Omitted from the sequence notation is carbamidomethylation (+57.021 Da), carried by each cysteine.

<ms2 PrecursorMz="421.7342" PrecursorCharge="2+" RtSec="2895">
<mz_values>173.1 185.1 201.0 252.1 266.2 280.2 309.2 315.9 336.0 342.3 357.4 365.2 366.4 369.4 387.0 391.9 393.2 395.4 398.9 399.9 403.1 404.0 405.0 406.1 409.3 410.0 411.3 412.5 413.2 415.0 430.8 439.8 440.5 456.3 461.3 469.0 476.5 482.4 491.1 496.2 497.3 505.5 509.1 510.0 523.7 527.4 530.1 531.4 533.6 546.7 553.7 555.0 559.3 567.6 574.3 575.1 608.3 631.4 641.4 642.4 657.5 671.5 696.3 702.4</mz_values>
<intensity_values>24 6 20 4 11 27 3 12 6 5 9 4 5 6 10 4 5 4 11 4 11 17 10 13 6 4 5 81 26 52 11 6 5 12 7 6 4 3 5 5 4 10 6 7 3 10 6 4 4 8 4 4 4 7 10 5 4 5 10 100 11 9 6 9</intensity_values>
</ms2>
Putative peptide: SIDASALR[Label:13C(6)15N(4)]
Certainty: 50%
Alternative assignments: SIDASAIR[Label:13C(6)15N(4)] (confidence 50%)
The sequence fits with Ile and with Leu.
Observed mass: 841.454 Da
Assignments, taking the likeliest candidate:
- y1, 185.1
- y4, 456.3
- y5, 527.4
- y6, 642.4
- b2, 201.0
- b3, 315.9
- b4, 387.0
- y2-H2O, 280.2
- a2, 173.1
- parent-H2O²⁺, 412.5

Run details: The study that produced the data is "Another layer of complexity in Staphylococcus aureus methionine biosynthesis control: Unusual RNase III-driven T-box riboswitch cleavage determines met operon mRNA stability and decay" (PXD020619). The material is from Staphylococcus aureus subsp. aureus str. Newman. Digestion of the proteins employed trypsin. Fragment ions were generated by CID. MS2 resolution: low (0.5 m/z tolerance).